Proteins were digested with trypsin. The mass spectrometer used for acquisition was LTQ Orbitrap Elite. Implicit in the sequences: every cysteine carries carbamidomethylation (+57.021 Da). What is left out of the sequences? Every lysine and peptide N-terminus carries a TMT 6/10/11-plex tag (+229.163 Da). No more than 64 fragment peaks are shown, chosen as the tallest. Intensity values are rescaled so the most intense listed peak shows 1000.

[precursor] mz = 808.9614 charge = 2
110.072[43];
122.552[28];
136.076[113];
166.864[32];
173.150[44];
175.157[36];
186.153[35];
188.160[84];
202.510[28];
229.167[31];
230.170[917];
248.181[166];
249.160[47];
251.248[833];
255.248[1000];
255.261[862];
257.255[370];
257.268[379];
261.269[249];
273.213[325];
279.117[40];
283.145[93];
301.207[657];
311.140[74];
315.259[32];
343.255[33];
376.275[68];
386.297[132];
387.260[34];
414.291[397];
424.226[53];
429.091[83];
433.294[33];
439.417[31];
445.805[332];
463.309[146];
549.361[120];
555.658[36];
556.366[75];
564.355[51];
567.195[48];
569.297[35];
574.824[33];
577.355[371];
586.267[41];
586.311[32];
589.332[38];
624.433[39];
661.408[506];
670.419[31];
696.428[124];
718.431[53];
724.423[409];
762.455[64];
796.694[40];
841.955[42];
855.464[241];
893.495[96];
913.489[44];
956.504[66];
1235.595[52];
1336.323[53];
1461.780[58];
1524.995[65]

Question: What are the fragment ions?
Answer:
| m/z | ion |
|---|---|
| 136.076 | imm. Y |
| 230.170 | intact tag |
| 273.213 | a1 |
| 301.207 | b1 |
| 376.275 | y1 |
| 386.297 | a2 |
| 414.291 | b2 |
| 424.226 | int IYF |
| 463.309 | y2 |
| 549.361 | a3 |
| 564.355 | y3 |
| 577.355 | b3 |
| 661.408 | y4 |
| 696.428 | a4 |
| 724.423 | b4 |
| 762.455 | y5 |
| 855.464 | b5 |
| 893.495 | y6 |
| 956.504 | b6 |

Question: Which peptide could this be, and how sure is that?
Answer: AIYFMTPTSK
Assignment confidence: 0.99

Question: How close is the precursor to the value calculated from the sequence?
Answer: The error is +2.0 ppm relative to the theoretical m/z of 808.9597.

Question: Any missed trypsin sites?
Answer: None.

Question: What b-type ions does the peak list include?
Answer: b1, b2, b3, b4, b5 and b6.